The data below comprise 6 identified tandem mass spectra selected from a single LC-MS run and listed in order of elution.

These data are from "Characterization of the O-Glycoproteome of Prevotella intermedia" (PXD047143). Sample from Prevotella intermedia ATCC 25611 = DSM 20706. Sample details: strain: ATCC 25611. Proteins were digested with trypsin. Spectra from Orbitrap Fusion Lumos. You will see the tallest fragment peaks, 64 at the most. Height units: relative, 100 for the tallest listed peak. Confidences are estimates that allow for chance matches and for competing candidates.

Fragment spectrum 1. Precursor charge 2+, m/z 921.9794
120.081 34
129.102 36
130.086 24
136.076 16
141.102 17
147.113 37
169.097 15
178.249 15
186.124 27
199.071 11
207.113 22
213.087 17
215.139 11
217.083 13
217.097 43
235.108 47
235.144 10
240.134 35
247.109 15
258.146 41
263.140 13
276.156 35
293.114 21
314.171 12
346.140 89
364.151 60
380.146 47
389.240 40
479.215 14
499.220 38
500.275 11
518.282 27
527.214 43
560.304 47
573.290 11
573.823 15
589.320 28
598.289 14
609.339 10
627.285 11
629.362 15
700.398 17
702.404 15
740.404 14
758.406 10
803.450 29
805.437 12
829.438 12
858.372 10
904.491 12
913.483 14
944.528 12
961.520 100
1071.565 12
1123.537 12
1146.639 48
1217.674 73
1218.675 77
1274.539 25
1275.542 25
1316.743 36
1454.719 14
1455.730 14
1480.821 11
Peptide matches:
1. FSEYVAK(+57.02)GTTLAELEK (strong)
Peak assignments: 120.081 (immonium F), 129.102 (y1-H2O), 130.086 (y1-NH3), 136.076 (immonium Y), 147.113 (y1), 199.071 (int(SE-H2O)), 207.113 (a2), 215.139 (int(TL)), 217.083 (int(SE)), 217.097 (b2-H2O), 235.108 (b2), 235.144 (int(YV-CO)), 258.146 (y2-H2O), 263.140 (int(YV)), 276.156 (y2), 293.114 (int(EY)), 314.171 (int(LAE)), 346.140 (b3-H2O), 364.151 (b3), 380.146 (int(SEY)), 389.240 (y3), 479.215 (int(SEYV)), 499.220 (a4), 500.275 (y4-H2O), 518.282 (y4), 527.214 (b4), 573.823 (y10²⁺), 589.320 (y5), 609.339 (y11²⁺), 702.404 (y6), 740.404 (y13²⁺), 803.450 (y7), 904.491 (y8), 961.520 (y9), 1123.537 (b10-H2O), 1146.639 (y10), 1217.674 (y11), 1218.675 (y11 isotope), 1316.743 (y12), 1454.719 (b13), 1455.730 (b13 isotope)

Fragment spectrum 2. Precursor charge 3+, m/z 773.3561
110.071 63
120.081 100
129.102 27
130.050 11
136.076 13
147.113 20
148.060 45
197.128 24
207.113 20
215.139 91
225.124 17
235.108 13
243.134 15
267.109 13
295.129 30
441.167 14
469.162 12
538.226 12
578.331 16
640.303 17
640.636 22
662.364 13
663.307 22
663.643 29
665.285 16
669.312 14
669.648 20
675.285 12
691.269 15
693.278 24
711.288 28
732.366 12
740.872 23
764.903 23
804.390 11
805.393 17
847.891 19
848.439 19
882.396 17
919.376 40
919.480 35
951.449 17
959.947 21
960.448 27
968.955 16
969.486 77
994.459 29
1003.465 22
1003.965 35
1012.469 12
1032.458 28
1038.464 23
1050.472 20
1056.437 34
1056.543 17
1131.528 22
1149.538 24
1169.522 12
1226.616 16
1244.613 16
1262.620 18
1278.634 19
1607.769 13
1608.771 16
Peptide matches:
1. ELGC(+57.02)NHPEIVLHLDHGDSFE (very strong)
Peak assignments: 110.071 (immonium H), 120.081 (immonium F), 130.050 (y1-H2O), 148.060 (y1), 207.113 (int(SF-CO)), 215.139 (a2), 225.124 (b2-H2O), 235.108 (int(SF)), 243.134 (b2), 295.129 (y2), 469.162 (int(GC(+57.02)NH)), 691.269 (y6), 693.278 (b6-H2O), 711.288 (b6), 804.390 (y14²⁺), 805.393 (b14-H2O²⁺), 919.376 (y8), 959.947 (b17-H2O²⁺), 960.448 (b17-NH3²⁺), 968.955 (b17²⁺), 1003.465 (b18-H2O²⁺), 1003.965 (b18-NH3²⁺), 1012.469 (b18²⁺), 1032.458 (b9-H2O), 1038.464 (y18²⁺), 1050.472 (b9), 1056.437 (y9), 1131.528 (b10-H2O), 1149.538 (b10), 1169.522 (y10), 1244.613 (b11-H2O), 1262.620 (b11), 1607.769 (y14), 1608.771 (y14 isotope)

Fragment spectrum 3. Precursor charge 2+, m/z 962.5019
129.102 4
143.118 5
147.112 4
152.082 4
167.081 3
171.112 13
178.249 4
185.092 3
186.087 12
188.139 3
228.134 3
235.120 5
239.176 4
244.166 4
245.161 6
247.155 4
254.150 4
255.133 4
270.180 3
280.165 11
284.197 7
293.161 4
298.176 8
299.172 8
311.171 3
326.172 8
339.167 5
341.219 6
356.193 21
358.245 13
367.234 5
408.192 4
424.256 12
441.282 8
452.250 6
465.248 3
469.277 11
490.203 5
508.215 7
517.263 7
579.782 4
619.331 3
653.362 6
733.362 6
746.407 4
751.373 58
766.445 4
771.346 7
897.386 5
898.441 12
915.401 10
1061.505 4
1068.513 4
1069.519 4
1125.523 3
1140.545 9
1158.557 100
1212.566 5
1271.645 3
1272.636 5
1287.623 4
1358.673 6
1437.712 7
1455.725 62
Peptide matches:
1. IGIGQPSIPYFPHEGSPK (very strong)
Peak assignments: 129.102 (y1-H2O), 143.118 (a2), 147.112 (y1), 167.081 (int(PS-H2O)), 171.112 (b2), 185.092 (int(PS)), 186.087 (int(GQ)), 228.134 (int(GIG)), 235.120 (int(PH)), 244.166 (y2), 280.165 (int(PSI-H2O)), 284.197 (b3), 298.176 (int(PSI)), 299.172 (int(IGQ)), 341.219 (b4), 356.193 (int(GIGQ)), 408.192 (int(PYF)), 441.282 (a5), 452.250 (b5-NH3), 469.277 (b5), 508.215 (int(PHEGS)), 517.263 (y5), 579.782 (y10²⁺), 653.362 (b7), 733.362 (y7-H2O), 751.373 (y7), 766.445 (b8), 771.346 (int(PYFPHE)), 898.441 (y8), 1061.505 (y9), 1140.545 (y10-H2O), 1158.557 (y10), 1271.645 (y11), 1358.673 (y12), 1437.712 (y13-H2O), 1455.725 (y13)

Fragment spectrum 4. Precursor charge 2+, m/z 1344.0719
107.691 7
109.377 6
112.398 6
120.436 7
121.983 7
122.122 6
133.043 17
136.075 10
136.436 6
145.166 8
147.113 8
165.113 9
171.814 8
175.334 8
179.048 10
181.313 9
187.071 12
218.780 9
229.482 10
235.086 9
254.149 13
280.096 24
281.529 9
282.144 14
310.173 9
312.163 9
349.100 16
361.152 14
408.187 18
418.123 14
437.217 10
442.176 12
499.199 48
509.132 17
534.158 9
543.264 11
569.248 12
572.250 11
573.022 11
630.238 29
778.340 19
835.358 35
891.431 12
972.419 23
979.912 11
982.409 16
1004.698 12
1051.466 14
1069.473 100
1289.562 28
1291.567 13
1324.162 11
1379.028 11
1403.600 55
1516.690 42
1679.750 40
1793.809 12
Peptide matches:
1. EGIC(+57.02)GMC(+57.02)SLYINGYPHGPATGATTC(+57.02) (strong)
Peak assignments: 133.043 (immonium C(cam)), 136.075 (immonium Y), 179.048 (y1), 187.071 (b2), 280.096 (y2), 282.144 (b3-H2O), 349.100 (int(C(+57.02)GM)), 361.152 (int(C(+57.02)SL)), 442.176 (b4-H2O), 499.199 (b5-H2O), 509.132 (int(C(+57.02)GMC(+57.02))), 630.238 (b6-H2O), 778.340 (y8), 835.358 (y9), 972.419 (y10), 1051.466 (y11-H2O), 1069.473 (y11), 1289.562 (y13), 1403.600 (y14), 1516.690 (y15), 1679.750 (y16)

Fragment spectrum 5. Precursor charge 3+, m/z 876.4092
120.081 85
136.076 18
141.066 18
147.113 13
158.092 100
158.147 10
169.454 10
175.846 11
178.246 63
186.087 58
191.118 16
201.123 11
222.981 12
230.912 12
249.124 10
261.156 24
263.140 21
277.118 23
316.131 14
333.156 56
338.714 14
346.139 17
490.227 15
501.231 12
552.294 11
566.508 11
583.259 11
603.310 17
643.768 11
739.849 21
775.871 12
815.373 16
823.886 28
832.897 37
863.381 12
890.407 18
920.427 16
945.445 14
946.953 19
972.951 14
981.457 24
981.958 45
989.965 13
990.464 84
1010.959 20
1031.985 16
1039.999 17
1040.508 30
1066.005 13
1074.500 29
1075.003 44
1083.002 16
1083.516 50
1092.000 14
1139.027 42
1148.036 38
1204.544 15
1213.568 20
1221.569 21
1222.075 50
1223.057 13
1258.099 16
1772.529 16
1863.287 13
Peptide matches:
1. NAFESVSLDDAPALEQLWLNDNK, carrying a potassium ion in place of a proton (+37.956 Da) at an undetermined site (strong)
Peak assignments: 120.081 (immonium F), 147.113 (y1), 158.092 (a2), 186.087 (b2), 201.123 (int(SL)), 249.124 (int(FE-CO)), 261.156 (y2), 277.118 (int(FE)), 316.131 (b3-NH3), 333.156 (b3), 490.227 (y4), 603.310 (y5), 739.849 (y12²⁺), 823.886 (y14-H2O²⁺), 832.897 (y14²⁺), 890.407 (y15²⁺), 945.445 (b9-H2O), 946.953 (y16²⁺), 981.457 (y17-H2O²⁺), 981.958 (y17-NH3²⁺), 990.464 (y17²⁺), 1039.999 (y18²⁺), 1040.508 (y18²⁺ isotope), 1074.500 (y19-H2O²⁺), 1075.003 (y19-NH3²⁺), 1083.516 (y19²⁺), 1139.027 (y20-H2O²⁺), 1148.036 (y20²⁺), 1221.569 (y21²⁺), 1222.075 (y21²⁺ isotope)

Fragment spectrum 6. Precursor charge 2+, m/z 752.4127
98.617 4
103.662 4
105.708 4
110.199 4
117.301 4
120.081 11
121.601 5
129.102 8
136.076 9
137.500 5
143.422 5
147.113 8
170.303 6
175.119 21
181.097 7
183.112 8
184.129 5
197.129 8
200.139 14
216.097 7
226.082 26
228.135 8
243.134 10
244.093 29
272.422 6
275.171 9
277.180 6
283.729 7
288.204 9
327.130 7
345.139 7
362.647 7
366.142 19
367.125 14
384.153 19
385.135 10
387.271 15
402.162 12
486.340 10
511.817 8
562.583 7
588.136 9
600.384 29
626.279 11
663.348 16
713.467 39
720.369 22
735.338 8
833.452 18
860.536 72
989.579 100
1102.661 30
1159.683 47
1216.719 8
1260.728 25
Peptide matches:
1. (+42.01)-SNTGLEFINVVIR (strong)
Peak assignments: 120.081 (immonium F), 175.119 (y1), 200.139 (int(IN-CO)), 216.097 (a2), 226.082 (b2-H2O), 228.135 (int(IN)), 243.134 (int(LE)), 244.093 (b2), 288.204 (y2), 327.130 (b3-H2O), 345.139 (b3), 384.153 (b4-H2O), 385.135 (b4-NH3), 387.271 (y3), 402.162 (b4), 486.340 (y4), 600.384 (y5), 626.279 (b6-H2O), 713.467 (y6), 860.536 (y7), 989.579 (y8), 1102.661 (y9), 1159.683 (y10), 1260.728 (y11)